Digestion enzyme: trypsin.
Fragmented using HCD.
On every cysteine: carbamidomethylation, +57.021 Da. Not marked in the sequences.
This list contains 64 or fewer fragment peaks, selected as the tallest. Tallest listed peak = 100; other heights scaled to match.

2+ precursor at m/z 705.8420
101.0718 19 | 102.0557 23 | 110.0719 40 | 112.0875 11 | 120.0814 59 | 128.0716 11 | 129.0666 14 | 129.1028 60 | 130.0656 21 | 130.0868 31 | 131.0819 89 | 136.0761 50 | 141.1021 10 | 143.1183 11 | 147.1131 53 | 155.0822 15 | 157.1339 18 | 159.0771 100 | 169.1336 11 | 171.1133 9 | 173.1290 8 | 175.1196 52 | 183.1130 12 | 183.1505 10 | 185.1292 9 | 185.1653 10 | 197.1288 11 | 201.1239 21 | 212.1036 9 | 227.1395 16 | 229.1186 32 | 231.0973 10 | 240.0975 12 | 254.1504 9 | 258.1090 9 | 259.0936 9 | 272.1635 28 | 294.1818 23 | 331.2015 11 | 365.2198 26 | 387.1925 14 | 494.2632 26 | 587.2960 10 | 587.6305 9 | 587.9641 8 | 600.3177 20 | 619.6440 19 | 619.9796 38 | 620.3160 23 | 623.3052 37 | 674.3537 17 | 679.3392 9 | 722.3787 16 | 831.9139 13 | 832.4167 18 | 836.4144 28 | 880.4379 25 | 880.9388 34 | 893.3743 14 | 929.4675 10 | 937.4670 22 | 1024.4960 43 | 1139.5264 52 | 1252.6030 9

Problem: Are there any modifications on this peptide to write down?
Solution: No reportable modification.

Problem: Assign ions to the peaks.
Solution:
  102.0557 E immonium
  120.0814 F immonium
  129.1028 y1-H2O
  130.0868 y1-NH3
  131.0819 a2
  147.1131 y1
  157.1339 int(AL-CO)
  159.0771 b2
  185.1292 int(AL)
  201.1239 int(LD-CO)
  229.1186 int(LD)
  231.0973 int(EE-CO)
  254.1504 b3-H2O
  259.0936 int(EE)
  272.1635 b3
  294.1818 y2
  365.2198 y3
  387.1925 b4
  494.2632 y4
  623.3052 y5
  722.3787 y6
  836.4144 y7
  937.4670 y8
  1024.4960 y9
  1139.5264 y10
  1252.6030 y11

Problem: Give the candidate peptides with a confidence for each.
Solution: {"SALDSTNVEEAFK": "confident"}

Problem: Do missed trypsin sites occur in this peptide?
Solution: None were missed.

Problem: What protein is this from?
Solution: Ras-related protein Rab-11B (RAB11B, Q15907), residues 154 to 166.